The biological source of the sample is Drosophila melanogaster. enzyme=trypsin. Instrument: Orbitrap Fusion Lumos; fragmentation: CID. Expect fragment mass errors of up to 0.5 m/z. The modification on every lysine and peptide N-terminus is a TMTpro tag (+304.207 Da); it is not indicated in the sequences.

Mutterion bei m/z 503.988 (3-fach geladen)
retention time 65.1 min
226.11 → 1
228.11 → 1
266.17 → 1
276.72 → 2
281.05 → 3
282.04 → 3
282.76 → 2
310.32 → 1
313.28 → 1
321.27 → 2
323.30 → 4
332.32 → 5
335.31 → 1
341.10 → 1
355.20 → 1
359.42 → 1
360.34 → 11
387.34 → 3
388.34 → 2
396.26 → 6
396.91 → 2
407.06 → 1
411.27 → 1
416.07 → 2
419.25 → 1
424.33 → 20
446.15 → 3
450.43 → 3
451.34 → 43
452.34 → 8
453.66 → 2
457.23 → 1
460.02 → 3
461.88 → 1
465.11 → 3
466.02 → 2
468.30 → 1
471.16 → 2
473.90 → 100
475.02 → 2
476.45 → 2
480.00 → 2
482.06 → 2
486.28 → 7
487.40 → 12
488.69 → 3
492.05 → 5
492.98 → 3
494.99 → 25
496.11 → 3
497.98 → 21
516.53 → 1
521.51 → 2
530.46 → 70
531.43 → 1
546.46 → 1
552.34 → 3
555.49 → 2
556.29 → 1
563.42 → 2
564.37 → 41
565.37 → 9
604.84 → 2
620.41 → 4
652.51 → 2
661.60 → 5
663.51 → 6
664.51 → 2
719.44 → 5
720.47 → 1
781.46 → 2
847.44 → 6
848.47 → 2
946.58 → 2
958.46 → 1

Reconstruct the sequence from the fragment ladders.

The precursor is at m/z 503.988, its charge is 3+, and its neutral mass is 1508.942 Da.

y series, C-terminal end first, starting from the mass of water plus a proton (19.018):
y1 451.34: +432.32 = K(+304.21)
y2 564.37: +113.03 = L/I
y3 663.51: +99.14 = V
The whole peptide (MH+) lies 846.44 above the last y ion, matching an unresolved gap

b series, N-terminal residue first, counted from a proton (1.007):
b? 620.41: +619.40 = a gap (could be E + W, after taking off the terminal +304.21, in either order)
b? 719.44: +99.03 = V
b? 847.44: +128.00 = Q
Subtract the last b ion from the whole peptide (MH+, less water): 644.50 = an unresolved gap

What the steps support is [619.40 Da]VQVLK; they leave the rest open. Mass does not tell L from I, so L stands for either.

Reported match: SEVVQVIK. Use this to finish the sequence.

619.40: [+304.2071]-SEV, 619.350 by calculation
Peptide mass: 1508.942 Da (calculated).

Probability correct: 0.99
Fragment assignments: 451.34 is y1; 564.37 is y2; 282.76 is y2^2; 663.51 is y3; 332.32 is y3^2; 396.26 is y4^2; 620.41 is b3; 719.44 is b4; 360.34 is b4^2; 847.44 is b5; 424.33 is b5^2; 473.90 is b6^2; 530.46 is b7^2; 497.98 is parent-H2O^3; 452.34 is y1 13C; 565.37 is y2 13C; 664.51 is y3 13C; 720.47 is b4 13C; 848.47 is b5 13C